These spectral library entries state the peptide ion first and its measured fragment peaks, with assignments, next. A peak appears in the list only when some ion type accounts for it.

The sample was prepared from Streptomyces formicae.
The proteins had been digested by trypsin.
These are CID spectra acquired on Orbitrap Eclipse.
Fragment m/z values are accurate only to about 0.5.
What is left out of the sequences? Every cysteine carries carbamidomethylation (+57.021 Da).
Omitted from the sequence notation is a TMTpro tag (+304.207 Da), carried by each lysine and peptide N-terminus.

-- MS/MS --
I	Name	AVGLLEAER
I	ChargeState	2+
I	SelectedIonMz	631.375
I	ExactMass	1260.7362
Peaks
(348.16;358) "a(1)"
(375.18;770) "y(3)"
(447.29;353) "a(2)"
(475.33;459) "b(2)"
(532.37;528) "b(3)"
(617.37;335) "y(5)"
(622.35;897) "p-H2O^2"
(645.43;359) "b(4)"
(758.50;340) "b(5)"
(787.54;562) "y(7)"
(886.57;590) "y(8)"
(887.56;1000) "b(6)"
(1087.64;878) "b(8)"
Estimated confidence: 99%